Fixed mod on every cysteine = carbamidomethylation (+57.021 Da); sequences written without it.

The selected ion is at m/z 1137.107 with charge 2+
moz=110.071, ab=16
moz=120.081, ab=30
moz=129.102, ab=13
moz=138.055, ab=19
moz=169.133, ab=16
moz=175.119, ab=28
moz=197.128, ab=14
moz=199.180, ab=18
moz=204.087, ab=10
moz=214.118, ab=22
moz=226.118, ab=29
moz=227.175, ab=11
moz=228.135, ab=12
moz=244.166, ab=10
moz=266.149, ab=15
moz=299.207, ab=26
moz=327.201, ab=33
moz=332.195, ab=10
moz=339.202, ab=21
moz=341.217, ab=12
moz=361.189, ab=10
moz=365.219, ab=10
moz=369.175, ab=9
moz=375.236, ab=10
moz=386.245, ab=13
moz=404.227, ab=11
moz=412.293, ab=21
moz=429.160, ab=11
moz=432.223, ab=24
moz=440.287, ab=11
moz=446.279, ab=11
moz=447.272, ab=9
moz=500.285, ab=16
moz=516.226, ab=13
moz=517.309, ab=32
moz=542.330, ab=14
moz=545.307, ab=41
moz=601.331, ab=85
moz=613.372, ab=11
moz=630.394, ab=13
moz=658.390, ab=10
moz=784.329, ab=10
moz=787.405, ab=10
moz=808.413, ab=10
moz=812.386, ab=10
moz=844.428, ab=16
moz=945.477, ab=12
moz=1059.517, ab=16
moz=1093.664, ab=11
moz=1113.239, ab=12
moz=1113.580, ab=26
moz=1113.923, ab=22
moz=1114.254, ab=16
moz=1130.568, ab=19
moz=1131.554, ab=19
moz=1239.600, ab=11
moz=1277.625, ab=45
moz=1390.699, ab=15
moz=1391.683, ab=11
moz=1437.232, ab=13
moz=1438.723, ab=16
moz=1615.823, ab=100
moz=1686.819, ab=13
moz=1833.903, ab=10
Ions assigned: y1 +R (175.119), y3 +SI (375.236), y5 +PE (601.331), y6 +W (787.405), y7 +G (844.428), y8 +T (945.477), y9 +N (1059.517), y10 +A (1130.568), y11 +F (1277.625), y12 +I (1390.699), y14 +PQ (1615.823), y14++ (808.413), y16 +FA (1833.903), b2 +LL (227.175), b4 +GG (341.217), b5 +V (440.287), b7 +FA (658.390), a2 (199.180), a5 (412.293), a7 (630.394), int(GGV) (214.118), int(LGG) (228.135), int(LGGV) (327.201), int(IFA) (332.195), int(PQI) (339.202), int(GGVF) (361.189), immonium F (120.081)
Peptide call: LLGGVFAPQIFANTGWPESIR
Match confidence: very high
PTMs: none
Chemical formula: C107H161N27O28
Monoisotopic mass: 2272.2004 Da
Intensity explained: 51%
From protein: Dynein axonemal heavy chain 2 (DNAH2, Q9P225)
Location: 174-194
Organism: Homo sapiens
Order taken from the database: F6-A7, P8-Q9, P17-E18, S19-I20

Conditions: The sample under study is from Homo sapiens. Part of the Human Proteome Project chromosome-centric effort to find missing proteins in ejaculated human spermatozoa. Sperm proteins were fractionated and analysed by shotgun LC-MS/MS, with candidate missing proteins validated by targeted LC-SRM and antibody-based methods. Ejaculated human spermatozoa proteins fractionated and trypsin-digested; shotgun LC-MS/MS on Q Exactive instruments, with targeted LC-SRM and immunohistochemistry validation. Experimental condition: material: ejaculated spermatozoa. The proteins had been digested by trypsin. Fragmentation was done with HCD.